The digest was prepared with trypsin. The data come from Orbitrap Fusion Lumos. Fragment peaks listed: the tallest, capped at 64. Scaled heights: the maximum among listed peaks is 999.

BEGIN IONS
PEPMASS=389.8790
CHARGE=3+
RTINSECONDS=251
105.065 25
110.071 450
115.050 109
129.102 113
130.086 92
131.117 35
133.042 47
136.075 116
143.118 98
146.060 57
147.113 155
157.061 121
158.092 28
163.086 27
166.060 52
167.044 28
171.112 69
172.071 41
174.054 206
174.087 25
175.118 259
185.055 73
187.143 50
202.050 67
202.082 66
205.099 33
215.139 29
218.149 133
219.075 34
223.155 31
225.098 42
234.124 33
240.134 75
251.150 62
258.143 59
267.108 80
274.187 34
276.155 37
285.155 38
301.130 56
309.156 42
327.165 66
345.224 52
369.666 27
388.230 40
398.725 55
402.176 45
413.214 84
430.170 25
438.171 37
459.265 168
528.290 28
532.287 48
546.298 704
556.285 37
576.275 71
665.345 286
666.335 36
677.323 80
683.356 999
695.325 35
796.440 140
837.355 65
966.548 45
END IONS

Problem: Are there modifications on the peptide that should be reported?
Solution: Nope.

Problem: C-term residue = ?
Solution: R, that is, arginine.

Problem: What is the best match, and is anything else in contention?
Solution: SNGLIHSANVR 0.99

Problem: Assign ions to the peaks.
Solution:
mz,ion
175.118,y1
274.187,y2
388.230,y3
459.265,y4
546.298,y5
683.356,y6
796.440,y7
398.725,y7^2
966.548,y9
202.082,b2
158.092,y1-NH3
528.290,y5-H2O
665.345,y6-H2O
666.335,y6-NH3
532.287,y10-NH3^2
185.055,b2-NH3
174.087,a2
143.118,internal-GL-CO
171.112,internal-GL
172.071,internal-NG
223.155,internal-IH-CO
225.098,internal-HS
251.150,internal-IH
285.155,internal-NGL
110.071,immonium H

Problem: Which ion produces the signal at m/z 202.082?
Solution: The peak at m/z 202.082 comes from b2, that is, the first 2 residues (SN), charge 1+.

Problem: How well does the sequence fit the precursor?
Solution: The computed m/z is 389.8791; the error is therefore -0.4 ppm.

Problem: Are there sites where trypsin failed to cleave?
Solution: The peptide contains none.